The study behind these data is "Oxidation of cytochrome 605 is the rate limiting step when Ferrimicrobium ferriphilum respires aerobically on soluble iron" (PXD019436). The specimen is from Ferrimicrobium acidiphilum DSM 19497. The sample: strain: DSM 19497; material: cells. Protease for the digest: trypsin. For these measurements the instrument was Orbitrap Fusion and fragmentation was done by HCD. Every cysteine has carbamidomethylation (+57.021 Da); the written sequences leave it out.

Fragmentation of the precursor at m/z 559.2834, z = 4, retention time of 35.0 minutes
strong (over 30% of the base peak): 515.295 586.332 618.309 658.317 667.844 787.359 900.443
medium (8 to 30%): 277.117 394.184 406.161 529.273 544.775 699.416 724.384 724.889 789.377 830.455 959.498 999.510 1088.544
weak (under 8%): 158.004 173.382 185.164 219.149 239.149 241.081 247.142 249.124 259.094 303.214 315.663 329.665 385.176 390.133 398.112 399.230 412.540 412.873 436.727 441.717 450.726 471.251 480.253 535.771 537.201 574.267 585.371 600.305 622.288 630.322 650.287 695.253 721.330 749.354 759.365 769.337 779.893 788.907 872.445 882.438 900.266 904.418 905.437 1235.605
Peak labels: 303.214 (y2 +RK), 515.295 (y4 +PD), 586.332 (y5 +A), 699.416 (y6 +L), 830.455 (y7 +M), 959.498 (y8 +E), 480.253 (y8^2), 1088.544 (y9 +E), 544.775 (y9^2), 1235.605 (y10 +F), 618.309 (y10^2), 412.540 (y10^3), 667.844 (y11^2 +V), 724.384 (y12^2 +L), 788.907 (y13^2 +E), 529.273 (b5), 658.317 (b6 +E), 329.665 (b6^2), 787.359 (b7 +E), 394.184 (b7^2), 900.443 (b8 +L), 450.726 (b8^2), 999.510 (b9 +V), 471.251 (y8-18^2), 535.771 (y9-18^2), 239.149 (b2-17), 385.176 (b7-18^2), 882.438 (b8-18), 441.717 (b8-18^2), 630.322 (a6), 759.365 (a7), 872.445 (a8), 219.149 (internal VF-28), 241.081 (internal EE-18), 247.142 (internal VF), 249.124 (internal FE-28), 259.094 (internal EE), 277.117 (internal FE), 390.133 (internal EEM), 406.161 (internal FEE), 537.201 (internal FEEM), 412.873 (y10^3 M+1), 724.889 (y12^2 M+1)
Proposed peptides: {"VRESGEELVFEEMLAPDRK": 0.99}
Formula: C96H156N26O33S
Monoisotopic mass: 2233.1049 Da
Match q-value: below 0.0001
Source protein: RNA-binding protein KhpB (khpB, A0A0D8FT43)
Position in protein: 229-247
Organism: Ferrimicrobium acidiphilum
Measured neutral mass: 2233.104 Da